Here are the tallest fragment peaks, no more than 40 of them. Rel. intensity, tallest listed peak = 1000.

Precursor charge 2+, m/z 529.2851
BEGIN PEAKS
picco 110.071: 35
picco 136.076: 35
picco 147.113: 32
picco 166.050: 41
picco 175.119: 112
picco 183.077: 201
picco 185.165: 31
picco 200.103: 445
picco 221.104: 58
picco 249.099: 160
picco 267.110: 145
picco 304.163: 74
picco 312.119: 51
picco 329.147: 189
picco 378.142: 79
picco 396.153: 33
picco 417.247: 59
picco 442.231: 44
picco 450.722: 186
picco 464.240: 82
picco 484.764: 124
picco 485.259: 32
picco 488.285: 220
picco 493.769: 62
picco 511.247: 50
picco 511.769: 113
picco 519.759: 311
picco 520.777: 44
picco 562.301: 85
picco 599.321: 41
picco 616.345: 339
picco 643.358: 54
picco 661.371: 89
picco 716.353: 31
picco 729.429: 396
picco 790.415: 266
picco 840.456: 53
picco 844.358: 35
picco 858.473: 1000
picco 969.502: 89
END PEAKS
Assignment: AQELQAIER, probability 0.99
Formula: C44H76N14O16; Precursor mass error: -0.7 ppm; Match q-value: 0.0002; Order taken from the database: none
Ions assigned:
  175.119 y1
  183.077 b2-17
  200.103 b2
  304.163 y2
  312.119 b3-17
  329.147 b3
  417.247 y3
  442.231 b4
  484.764 y8-18^2
  485.259 y8-17^2
  488.285 y4
  493.769 y8^2
  520.777 parent-17^2
  599.321 y5-17
  616.345 y5
  729.429 y6
  840.456 y7-18
  858.473 y7
  969.502 y8-17

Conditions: Organisms in this study: Yarrowia lipolytica and Rhodotorula toruloides. Sample details: strain: IFO0880; material: cells; method: label-free data-dependent acquisition, Orbitrap Fusion Lumos. The digest was prepared with trypsin. Fragmentation method: HCD.